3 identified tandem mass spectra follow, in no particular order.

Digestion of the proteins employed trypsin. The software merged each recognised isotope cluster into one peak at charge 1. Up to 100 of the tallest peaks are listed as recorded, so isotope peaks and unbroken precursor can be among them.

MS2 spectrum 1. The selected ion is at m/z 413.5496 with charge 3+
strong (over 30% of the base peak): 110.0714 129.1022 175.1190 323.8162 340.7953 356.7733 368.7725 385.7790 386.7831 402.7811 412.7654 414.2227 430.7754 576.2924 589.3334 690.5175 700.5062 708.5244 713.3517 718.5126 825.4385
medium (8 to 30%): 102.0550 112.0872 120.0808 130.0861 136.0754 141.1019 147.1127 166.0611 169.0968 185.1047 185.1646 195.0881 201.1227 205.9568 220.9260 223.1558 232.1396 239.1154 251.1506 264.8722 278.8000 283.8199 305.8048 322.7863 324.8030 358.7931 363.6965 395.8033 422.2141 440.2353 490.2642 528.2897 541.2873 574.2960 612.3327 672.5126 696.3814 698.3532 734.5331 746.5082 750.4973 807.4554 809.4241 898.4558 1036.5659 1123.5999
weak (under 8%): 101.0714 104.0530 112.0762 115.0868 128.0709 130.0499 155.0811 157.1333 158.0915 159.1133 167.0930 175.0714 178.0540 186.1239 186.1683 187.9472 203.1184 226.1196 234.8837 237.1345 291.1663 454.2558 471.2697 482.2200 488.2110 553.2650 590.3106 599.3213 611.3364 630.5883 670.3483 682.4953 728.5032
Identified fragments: 175.1190 -> y1 | 232.1396 -> y2 | 185.1047 -> y3++ | 440.2353 -> y4 | 541.2873 -> y5 | 454.2558 -> y8++ | 1036.5659 -> y9 | 1123.5999 -> y10 | 488.2110 -> b4 | 698.3532 -> b6 | 158.0915 -> y1-NH3 | 175.0714 -> a2 | 670.3483 -> a6 | 102.0550 -> imm(E) | 110.0714 -> imm(H) | 112.0872 -> imm(R-NH3)
Possible peptides:
  DSERPLTAHGR: 0.85
Modified residues: none
Intensity explained: 11%
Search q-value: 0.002
Neutral mass: 1237.627 Da
Residues whose order the peaks leave open: P5-L6

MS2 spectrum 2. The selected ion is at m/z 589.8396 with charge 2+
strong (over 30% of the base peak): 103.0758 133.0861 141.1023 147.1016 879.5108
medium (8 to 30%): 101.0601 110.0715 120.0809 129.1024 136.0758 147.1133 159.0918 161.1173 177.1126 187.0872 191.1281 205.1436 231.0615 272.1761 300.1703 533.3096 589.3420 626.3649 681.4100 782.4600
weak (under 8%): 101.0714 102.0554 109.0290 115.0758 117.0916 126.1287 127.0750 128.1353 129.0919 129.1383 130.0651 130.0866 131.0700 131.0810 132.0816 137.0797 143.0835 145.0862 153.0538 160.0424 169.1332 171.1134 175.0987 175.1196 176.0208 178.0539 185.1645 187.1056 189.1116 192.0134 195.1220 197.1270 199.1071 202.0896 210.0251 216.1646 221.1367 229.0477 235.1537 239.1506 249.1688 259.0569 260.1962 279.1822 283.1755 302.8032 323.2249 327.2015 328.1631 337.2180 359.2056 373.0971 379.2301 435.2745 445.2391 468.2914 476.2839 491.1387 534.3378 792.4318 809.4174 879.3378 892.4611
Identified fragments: 175.1196 -> y1 | 435.2745 -> y3 | 534.3378 -> y4 | 681.4100 -> y5 | 782.4600 -> y6 | 879.5108 -> y7 | 300.1703 -> b2 | 272.1761 -> a2 | 120.0809 -> imm(F) | 159.0918 -> imm(W)
Possible peptides:
  LWPTFVFLR: 0.90
Modified residues: none
Intensity explained: 25%
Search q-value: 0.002
Neutral mass: 1177.665 Da
Residues whose order the peaks leave open: L1-W2, F7-L8

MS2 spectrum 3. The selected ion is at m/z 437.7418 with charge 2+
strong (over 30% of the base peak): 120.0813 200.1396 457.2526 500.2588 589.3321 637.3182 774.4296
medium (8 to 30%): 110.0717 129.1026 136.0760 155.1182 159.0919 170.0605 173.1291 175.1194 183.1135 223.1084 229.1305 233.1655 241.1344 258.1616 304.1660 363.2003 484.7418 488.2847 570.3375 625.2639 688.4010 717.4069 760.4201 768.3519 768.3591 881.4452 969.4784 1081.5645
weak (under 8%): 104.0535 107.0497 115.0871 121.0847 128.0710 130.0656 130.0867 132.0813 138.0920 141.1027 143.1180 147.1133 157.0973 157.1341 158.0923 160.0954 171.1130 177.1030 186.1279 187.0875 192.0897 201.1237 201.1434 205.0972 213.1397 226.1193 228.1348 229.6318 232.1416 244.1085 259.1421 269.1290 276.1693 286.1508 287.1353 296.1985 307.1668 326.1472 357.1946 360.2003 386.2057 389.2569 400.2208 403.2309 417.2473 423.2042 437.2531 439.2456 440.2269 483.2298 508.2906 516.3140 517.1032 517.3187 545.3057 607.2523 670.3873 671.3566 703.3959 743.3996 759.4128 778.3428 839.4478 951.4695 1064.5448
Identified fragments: 175.1194 -> y1 | 304.1660 -> y2 | 417.2473 -> y3 | 488.2847 -> y4 | 589.3321 -> y5 | 688.4010 -> y6 | 158.0923 -> y1-NH3 | 286.1508 -> y2-H2O | 287.1353 -> y2-NH3 | 400.2208 -> y3-NH3 | 670.3873 -> y6-H2O | 440.2269 -> b4-H2O | 258.1616 -> a2 | 159.0919 -> imm(W) | 160.0954 -> imm(W) isotope
Possible peptides:
  WVTALER: 0.99
Modified residues: none
Intensity explained: 20%
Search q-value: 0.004
Neutral mass: 873.469 Da
Residues whose order the peaks leave open: none